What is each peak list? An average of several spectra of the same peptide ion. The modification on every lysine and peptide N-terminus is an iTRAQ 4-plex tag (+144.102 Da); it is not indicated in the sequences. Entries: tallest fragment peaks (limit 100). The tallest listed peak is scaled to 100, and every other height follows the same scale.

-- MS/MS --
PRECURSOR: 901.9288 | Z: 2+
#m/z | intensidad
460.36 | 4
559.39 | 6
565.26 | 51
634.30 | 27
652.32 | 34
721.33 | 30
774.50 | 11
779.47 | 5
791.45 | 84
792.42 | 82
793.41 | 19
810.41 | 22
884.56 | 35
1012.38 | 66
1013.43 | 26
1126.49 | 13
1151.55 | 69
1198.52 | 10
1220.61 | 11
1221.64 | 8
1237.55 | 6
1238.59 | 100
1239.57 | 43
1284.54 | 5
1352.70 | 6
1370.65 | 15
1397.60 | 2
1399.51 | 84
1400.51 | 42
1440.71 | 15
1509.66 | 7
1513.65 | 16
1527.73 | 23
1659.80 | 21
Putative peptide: MSAMSSASDNASDLK
Conf.: 99%
Mods: only the fixed ones
Monoisotopic mass: 1801.8430 Da
Share of listed intensity explained: 77%
Bonds covered: 9 of 14
Protein: ATP synthase gamma chain 1, chloroplastic (ATPC1, Q01908)
Protein positions: 329-343
Peak labels:
b4	565.26
b5-18	634.30
b5	652.32
b6-18	721.33
y6-17	774.50
y6	791.45
b7	810.41
b9	1012.38
b9 13C	1013.43
b10	1126.49
y10	1151.55
y11-18	1220.61
y11	1238.59
y11 13C	1239.57
b12	1284.54
y12-17	1352.70
b13	1399.51
b13 13C	1400.51
y13	1440.71
y14-18	1509.66
y14	1527.73

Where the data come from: Organism: Arabidopsis thaliana. Which fragmentation method? CID. Expect fragment mass errors of up to 0.5 m/z.